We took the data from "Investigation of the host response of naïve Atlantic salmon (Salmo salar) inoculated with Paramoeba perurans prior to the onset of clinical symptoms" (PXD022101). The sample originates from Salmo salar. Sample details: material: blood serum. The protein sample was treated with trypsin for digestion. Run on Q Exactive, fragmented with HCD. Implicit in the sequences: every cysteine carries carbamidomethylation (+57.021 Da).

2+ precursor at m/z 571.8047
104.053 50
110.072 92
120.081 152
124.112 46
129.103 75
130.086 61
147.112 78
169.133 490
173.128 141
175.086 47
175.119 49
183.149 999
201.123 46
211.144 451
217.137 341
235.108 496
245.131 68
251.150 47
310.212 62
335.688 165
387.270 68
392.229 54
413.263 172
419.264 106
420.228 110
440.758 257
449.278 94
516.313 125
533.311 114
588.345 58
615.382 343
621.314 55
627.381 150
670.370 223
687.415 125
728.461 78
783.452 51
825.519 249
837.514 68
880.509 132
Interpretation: DFPIHLCLK
Match probability: 99%
Modified residues: only the fixed ones
Formula: C53H83N13O13S
Explained intensity: 32%
Bonds covered: 6 of 8
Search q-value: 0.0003
Order taken from the database: D1-F2, C7-L8
Interpreted peaks: y1 +K (147.112); y3 +CL (420.228); y4 +L (533.311); y5 +H (670.370); y5^2 (335.688); y6 +I (783.452); y6^2 (392.229); y7 +P (880.509); y7^2 (440.758); y1-18 (129.103); y1-17 (130.086); a2 (235.108); int. PIHLC (621.314); immonium H (110.072); immonium F (120.081)